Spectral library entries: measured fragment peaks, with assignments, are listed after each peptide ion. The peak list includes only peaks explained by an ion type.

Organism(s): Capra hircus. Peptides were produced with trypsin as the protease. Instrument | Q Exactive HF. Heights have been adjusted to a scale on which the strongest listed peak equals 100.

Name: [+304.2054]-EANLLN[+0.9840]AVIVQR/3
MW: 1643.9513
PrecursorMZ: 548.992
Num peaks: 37
101.0713 2 imm. Q
158.0927 3 y1-NH3
159.0759 5 int N[+0.9840]A-CO
175.1191 19 y1
185.1648 6 int VI-CO
186.0875 4 int AN
187.0716 5 int N[+0.9840]A
213.1603 4 int VI
228.1338 6 int NL
229.1192 4 int LN[+0.9840]
284.1981 2 int AVI
300.1555 3 int LN[+0.9840]A
303.1791 5 y2
341.2202 1 int NLL
385.2152 6 y3-NH3
399.2261 5 int LN[+0.9840]AV
402.2466 11 y3
406.2551 3 a1
434.2513 35 b1
477.3004 2 a2
487.2793 1 b2-H2O
498.2985 4 y4-NH3
505.2884 23 b2
515.3303 17 y4
591.3402 10 a3
602.3113 2 b3-NH3
614.4001 16 y5
619.3313 100 b3
685.4355 25 y6
704.4233 10 a4
715.3820 1 b4-NH3
732.4162 20 b4
783.4332 7 y7-NH3
800.4631 50 y7
845.4982 2 b5
913.5504 9 y8
960.5129 2 b6
P(correct): 99%

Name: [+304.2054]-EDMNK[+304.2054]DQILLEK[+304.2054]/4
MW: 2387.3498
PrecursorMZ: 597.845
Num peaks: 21
101.0707 20 imm. Q
102.0553 16 imm. E
104.0529 29 imm. M
305.2088 50 cleaved tag
434.2519 36 b1
451.3148 100 y1
531.2682 9 b2-H2O
549.2759 71 b2
562.3465 15 y2-H2O
580.3604 54 y2
613.8307 26 b5(2+)
662.3696 8 int NK[+304.2054]D
671.3443 67 b6(2+)
676.3850 5 int K[+304.2054]DQ
680.3160 23 b3
693.4445 41 y3
735.3743 83 b7(2+)
791.9181 16 b8(2+)
793.4075 6 int DMNK[+304.2054]
794.3666 12 b4
806.5226 15 y4
P(correct): 99%

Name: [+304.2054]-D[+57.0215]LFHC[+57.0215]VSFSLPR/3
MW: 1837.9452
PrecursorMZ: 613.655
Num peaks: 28
110.0713 100 imm. H
133.0430 4 imm. C(cam)
158.0926 2 y1-NH3
175.1194 5 y1
232.1112 5 int C[+57.0215]V-CO
235.1089 4 int SF
255.1453 16 y2-NH3
260.1053 4 int C[+57.0215]V
272.1709 8 y2
285.1347 4 int FH
298.0984 3 int HC[+57.0215]
347.1374 3 int C[+57.0215]VS
368.2264 2 y3-NH3
421.2090 2 int VSFS
437.7372 5 b4(2+)
477.2569 51 b1
517.7555 3 b5(2+)
551.7795 3 y9(2+)
562.3441 3 a2
590.3406 26 b2
619.3567 5 y5
706.3883 15 y6
709.4141 38 a3
737.4089 35 b3
805.4581 12 y7
874.4672 4 b4
965.4880 25 y8
1102.5604 3 y9
P(correct): 90%

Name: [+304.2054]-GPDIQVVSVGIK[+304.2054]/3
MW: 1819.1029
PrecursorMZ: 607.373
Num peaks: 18
101.0711 22 imm. Q
244.1284 4 int SVG
305.2089 28 cleaved tag
362.2296 20 b1
451.3141 51 y1
574.3090 100 b3
621.4194 37 y3
659.3937 4 a4
687.3928 36 b4
720.4852 6 y4
787.4579 7 a5
807.5187 16 y5
815.4523 73 b5
886.5276 4 a6
906.5899 5 y6
914.5150 22 b6
1013.5871 4 b7
1082.6122 7 b8-H2O
P(correct): 99%